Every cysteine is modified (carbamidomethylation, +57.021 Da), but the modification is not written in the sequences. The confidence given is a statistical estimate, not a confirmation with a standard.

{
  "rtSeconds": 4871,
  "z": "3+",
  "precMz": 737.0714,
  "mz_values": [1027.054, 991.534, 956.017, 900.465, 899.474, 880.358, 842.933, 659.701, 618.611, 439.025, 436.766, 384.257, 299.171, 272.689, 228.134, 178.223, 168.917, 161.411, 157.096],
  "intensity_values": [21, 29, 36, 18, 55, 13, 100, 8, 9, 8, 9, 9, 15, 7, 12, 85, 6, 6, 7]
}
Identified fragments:
842.933 y15++
899.474 y16++
956.017 y17++
991.534 y18++
1027.054 y19++
299.171 b4
228.134 b3
157.096 b2
Proposed peptides:
1. GVAALLPEAIEAFAEGLERPR (90%)
PTMs: none
Elemental formula: C99H161N27O30
Theoretical neutral mass: 2208.1903 Da
Bond coverage: 5 of 20
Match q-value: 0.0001
Measured neutral mass: 2208.192 Da

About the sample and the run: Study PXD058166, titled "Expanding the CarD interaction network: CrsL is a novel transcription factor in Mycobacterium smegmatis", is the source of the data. Sample organism: Mycolicibacterium smegmatis. Conditions of this sample: material: cells; genotype: ApeB-FLAG; treatment: anhydrotetracycline induction; dose: 10 ng/mL anhydrotetracycline; time: stationary phase (24 h); medium: Middlebrook 7H9 with 0.2% glycerol and 0.05% Tween 80; extract: anti-FLAG immunoprecipitation eluate. Enzyme: trypsin. The instrument was Orbitrap Fusion Lumos, and the fragmentation method was HCD.